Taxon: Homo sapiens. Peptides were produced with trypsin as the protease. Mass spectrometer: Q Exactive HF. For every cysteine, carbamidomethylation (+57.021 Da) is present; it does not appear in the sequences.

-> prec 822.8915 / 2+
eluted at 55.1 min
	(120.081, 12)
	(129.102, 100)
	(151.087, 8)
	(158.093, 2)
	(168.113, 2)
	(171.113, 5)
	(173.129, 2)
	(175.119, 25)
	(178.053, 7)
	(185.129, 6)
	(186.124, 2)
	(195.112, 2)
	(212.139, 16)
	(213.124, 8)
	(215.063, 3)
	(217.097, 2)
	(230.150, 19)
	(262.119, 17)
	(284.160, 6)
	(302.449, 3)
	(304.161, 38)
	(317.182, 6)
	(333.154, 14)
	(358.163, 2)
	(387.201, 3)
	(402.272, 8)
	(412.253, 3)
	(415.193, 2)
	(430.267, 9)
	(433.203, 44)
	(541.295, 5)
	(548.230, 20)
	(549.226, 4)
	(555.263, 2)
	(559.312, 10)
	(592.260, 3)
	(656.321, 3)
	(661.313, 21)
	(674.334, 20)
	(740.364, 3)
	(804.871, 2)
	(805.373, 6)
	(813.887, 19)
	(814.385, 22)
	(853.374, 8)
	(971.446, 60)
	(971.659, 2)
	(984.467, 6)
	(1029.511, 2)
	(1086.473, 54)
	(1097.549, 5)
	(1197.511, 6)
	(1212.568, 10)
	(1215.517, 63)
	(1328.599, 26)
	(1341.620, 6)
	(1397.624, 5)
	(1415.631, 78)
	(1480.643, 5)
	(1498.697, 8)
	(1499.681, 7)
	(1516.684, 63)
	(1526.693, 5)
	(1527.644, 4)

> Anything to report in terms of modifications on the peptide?
No modification to report.

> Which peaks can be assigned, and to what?
y11: 1415.631
y9: 1215.517
y12: 1516.684
y7: 971.446
y8: 1086.473
y3: 433.203
y2: 304.161
y10: 1328.599
y1: 175.119
precursor-H2O²⁺ M+1: 814.385
y5: 661.313
b6: 674.334
y4: 548.230
precursor-H2O²⁺: 813.887
b2: 230.150
b2-H2O: 212.139
immonium F: 120.081
b5: 559.312
b10: 1212.568
b4: 430.267
b2-NH3: 213.124
a4: 402.272
b3: 317.182
y9-H2O: 1197.511
b8: 984.467
b11: 1341.620
y11-H2O: 1397.624
b9: 1097.549
b5-H2O: 541.295
b6-H2O: 656.321
b4-H2O: 412.253
int. LED: 358.163
y3-H2O: 415.193
y1-NH3: 158.093

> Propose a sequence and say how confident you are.
KTSLEDFYLDEER 99%

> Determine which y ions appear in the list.
y1, y2, y3, y4, y5, y7, y8, y9, y10, y11 and y12.

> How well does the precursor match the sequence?
Theory gives m/z 822.8912; the error is then +0.3 ppm.

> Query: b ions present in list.
b2, b3, b4, b5, b6, b8, b9, b10 and b11.